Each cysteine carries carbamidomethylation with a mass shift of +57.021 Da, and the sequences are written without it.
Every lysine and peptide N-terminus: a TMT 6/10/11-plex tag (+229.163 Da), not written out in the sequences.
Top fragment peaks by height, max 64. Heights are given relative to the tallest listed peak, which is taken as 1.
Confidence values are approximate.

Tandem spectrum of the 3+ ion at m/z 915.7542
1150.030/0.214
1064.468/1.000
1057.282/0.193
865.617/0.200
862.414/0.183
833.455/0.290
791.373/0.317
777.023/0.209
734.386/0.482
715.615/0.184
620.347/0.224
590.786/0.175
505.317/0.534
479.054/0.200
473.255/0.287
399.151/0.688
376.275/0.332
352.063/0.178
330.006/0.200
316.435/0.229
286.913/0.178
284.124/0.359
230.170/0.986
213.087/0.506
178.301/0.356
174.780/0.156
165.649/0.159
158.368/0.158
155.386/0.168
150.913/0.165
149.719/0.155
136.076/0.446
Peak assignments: [(376.275, "y1+"), (505.317, "y2+"), (620.347, "y3+"), (734.386, "y4+"), (833.455, "y5+"), (473.255, "b2+"), (791.373, "b6+"), (862.414, "b7+"), (1064.468, "b9+"), (213.087, "internal-DP"), (284.124, "internal-PDA"), (399.151, "internal-DPDA"), (136.076, "imm Y"), (230.170, "whole tag")]
Potential peptides:
* QDGSSSASDPDADYSAEVNDEK, probability 90%
Precursor error: +3.8 ppm
Taxon: Mus musculus

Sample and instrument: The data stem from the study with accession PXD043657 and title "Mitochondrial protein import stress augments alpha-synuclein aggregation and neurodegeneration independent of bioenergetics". Origin (species): Mus musculus. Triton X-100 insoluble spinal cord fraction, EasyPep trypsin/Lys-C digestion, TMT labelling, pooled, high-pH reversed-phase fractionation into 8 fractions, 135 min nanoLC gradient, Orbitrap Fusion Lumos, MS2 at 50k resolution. The sample: material: spinal cord, Triton X-100 insoluble fraction; extract: 0.5% Triton X-100 insoluble fraction. The peptides result from digestion with trypsin. The instrument used was Orbitrap Fusion Lumos.